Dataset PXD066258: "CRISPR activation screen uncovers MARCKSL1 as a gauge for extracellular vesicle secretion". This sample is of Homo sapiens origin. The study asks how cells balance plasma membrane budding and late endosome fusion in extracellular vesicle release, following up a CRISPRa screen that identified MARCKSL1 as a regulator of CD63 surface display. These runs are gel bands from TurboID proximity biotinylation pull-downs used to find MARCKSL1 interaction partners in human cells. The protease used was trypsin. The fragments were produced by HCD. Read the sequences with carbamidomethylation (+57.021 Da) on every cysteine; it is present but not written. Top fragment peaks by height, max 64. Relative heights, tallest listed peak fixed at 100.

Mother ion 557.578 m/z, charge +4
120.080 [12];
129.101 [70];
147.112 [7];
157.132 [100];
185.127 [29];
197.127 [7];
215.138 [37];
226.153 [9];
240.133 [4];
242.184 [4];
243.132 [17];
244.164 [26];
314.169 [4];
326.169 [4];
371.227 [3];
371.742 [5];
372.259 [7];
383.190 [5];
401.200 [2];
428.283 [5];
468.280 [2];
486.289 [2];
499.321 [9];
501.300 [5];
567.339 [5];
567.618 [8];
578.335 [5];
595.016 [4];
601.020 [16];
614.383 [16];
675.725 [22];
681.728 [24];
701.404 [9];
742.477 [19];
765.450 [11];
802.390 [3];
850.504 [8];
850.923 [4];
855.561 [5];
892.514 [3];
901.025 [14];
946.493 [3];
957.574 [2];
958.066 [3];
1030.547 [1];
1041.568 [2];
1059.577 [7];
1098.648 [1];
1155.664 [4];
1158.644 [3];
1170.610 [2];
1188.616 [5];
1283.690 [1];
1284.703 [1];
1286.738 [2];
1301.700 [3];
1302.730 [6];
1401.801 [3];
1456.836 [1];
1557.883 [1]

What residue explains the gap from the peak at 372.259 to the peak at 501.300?
Delta = 129.041; match: glutamate (E) (residue mass 129.043).

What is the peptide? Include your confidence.
ALELTGLKVFGNEIKLEKPK [99%]

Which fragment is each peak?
{"120.08": "immonium F", "129.10": "y(1)-H2O", "147.11": "y(1)", "157.13": "a(2)", "185.13": "b(2)", "197.13": "internal LT-H2O", "215.14": "internal LT", "226.15": "y(2)-H2O", "242.18": "internal LK", "243.13": "internal LE", "244.16": "y(2)", "314.17": "b(3)", "371.23": "internal EIK", "371.74": "y(6) 2+", "372.26": "y(3)", "401.20": "internal ELTG", "428.28": "y(7) 2+", "468.28": "internal LEKP", "499.32": "internal KLEK", "501.30": "y(4)", "567.34": "y(15) 3+", "578.34": "y(10) 2+", "601.02": "y(16) 3+", "614.38": "y(5)", "681.73": "y(18) 3+", "701.40": "y(12) 2+", "742.48": "y(6)", "765.45": "y(13) 2+", "850.50": "y(15) 2+", "855.56": "y(7)", "892.51": "y(16)-NH3 2+", "901.03": "y(16) 2+", "957.57": "y(17) 2+", "1098.65": "y(9)", "1155.66": "y(10)", "1302.73": "y(11)", "1401.80": "y(12)"}

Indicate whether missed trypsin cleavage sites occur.
Missed after K8 and K15; count 2.

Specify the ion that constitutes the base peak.
m/z 157.132: a(2), the first 2 residues (AL), charge 1+, minus CO.

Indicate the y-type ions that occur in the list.
y1, y2, y3, y4, y5, y6, y7, y9, y10, y11, y12, y13, y15, y16, y17 and y18.

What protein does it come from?
Nucleolin (NCL, P19338), residues 363 to 382.